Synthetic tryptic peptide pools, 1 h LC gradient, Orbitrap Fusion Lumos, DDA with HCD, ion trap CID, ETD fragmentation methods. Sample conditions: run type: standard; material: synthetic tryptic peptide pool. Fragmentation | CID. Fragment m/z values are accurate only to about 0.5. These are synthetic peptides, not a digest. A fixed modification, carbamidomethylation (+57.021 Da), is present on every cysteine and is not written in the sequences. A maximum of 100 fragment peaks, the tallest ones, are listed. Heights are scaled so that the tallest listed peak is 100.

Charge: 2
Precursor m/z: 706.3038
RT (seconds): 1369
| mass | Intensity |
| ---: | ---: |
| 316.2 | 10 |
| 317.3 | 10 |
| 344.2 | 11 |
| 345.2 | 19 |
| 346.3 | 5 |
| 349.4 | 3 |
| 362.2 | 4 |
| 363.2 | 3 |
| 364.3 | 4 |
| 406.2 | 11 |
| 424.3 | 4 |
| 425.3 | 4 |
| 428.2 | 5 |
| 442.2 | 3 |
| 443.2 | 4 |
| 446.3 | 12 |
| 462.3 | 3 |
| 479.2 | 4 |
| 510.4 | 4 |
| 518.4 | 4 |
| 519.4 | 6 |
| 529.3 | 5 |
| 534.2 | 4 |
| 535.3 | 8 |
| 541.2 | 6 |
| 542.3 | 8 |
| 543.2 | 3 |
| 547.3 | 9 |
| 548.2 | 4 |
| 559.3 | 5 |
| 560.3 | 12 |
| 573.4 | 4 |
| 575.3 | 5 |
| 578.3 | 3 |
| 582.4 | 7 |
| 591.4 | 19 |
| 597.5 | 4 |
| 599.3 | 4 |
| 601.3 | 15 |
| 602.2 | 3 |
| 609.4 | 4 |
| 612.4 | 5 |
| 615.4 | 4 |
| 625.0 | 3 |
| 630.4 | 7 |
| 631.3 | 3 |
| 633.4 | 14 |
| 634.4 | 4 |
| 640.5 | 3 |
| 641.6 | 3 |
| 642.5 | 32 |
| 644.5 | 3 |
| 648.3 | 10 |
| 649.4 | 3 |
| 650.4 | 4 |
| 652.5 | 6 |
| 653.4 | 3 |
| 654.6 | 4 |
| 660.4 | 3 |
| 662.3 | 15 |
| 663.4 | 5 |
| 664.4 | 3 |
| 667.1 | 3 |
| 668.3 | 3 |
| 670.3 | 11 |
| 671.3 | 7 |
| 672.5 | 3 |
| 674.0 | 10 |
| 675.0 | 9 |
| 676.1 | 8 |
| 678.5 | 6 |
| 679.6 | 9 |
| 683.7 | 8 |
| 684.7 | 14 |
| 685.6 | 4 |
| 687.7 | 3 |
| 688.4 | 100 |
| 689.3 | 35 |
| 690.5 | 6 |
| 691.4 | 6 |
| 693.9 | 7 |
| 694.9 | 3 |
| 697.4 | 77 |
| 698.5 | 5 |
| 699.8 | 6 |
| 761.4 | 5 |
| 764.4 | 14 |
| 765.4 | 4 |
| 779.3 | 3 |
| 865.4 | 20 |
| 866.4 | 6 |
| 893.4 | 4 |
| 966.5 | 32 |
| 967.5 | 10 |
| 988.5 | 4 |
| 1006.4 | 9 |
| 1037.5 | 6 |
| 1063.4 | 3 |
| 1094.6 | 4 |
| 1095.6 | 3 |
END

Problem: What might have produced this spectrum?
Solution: DDSGATTMNIGSDK
Confidence: 99%

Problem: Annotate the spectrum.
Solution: 406.2 is y4; 428.2 is b5-H2O; 446.3 is b5; 529.3 is b6-H2O; 547.3 is b6; 548.2 is b6 isotope; 591.4 is y12++; 630.4 is b7-H2O; 631.3 is b7-H2O isotope; 633.4 is y6; 634.4 is y6 isotope; 648.3 is b7; 649.4 is b7 isotope; 697.4 is parent-H2O++; 761.4 is b8-H2O; 764.4 is y7; 765.4 is y7 isotope; 779.3 is b8; 865.4 is y8; 866.4 is y8 isotope; 893.4 is b9; 966.5 is y9; 967.5 is y9 isotope; 988.5 is b10-H2O; 1006.4 is b10; 1037.5 is y10; 1063.4 is b11; 1094.6 is y11; 1095.6 is y11 isotope

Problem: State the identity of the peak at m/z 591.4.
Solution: The ion y12++ accounts for m/z 591.4: the last 12 residues (SGATTMNIGSDK), charge 2+.

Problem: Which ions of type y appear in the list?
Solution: y4, y6, y7, y8, y9, y10, y11 and y12.

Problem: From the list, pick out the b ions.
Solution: b5, b6, b7, b8, b9, b10 and b11.